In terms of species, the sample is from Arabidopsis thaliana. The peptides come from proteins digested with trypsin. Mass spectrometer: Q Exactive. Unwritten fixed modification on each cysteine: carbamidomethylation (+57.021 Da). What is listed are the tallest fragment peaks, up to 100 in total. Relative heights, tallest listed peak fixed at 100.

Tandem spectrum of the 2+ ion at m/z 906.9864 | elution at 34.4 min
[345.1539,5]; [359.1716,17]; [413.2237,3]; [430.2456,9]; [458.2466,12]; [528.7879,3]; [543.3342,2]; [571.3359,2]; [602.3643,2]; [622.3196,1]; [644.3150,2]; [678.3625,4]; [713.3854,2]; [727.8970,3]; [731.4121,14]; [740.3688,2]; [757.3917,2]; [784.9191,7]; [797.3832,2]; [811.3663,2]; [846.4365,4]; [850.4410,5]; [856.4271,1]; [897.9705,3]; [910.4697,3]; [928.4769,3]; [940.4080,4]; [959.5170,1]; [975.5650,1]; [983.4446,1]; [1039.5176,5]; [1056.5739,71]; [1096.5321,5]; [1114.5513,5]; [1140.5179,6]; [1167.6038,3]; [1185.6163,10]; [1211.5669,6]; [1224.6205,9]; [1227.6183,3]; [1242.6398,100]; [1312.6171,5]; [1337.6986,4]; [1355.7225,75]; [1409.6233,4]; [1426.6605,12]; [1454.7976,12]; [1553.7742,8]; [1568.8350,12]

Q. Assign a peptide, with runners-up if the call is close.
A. IMNVLGEPIDERGEIK
Chance of being right: 0.99
Alternatives: n/a

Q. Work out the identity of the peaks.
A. b3 at 359.1716, b4 at 458.2466, y9 2+ at 528.7879, a5 at 543.3342, b5 at 571.3359, y5 at 602.3643, y12 2+ at 678.3625, y6-H2O at 713.3854, y13 2+ at 727.8970, y6 at 731.4121, b7-NH3 at 740.3688, b7 at 757.3917, y14 2+ at 784.9191, y7 at 846.4365, y15 2+ at 850.4410, prec-H2O 2+ at 897.9705, y8 at 959.5170, y9 at 1056.5739, y10-H2O at 1167.6038, y10 at 1185.6163, y11-H2O at 1224.6205, y11 at 1242.6398, y12-H2O at 1337.6986, y12 at 1355.7225, y13 at 1454.7976, b14 at 1553.7742, y14 at 1568.8350
Apparently also in the isolation window: GITINTATVEYETENR (2+), giving y6 at 811.3663, y7 at 940.4080, y9 at 1140.5179, y10 at 1211.5669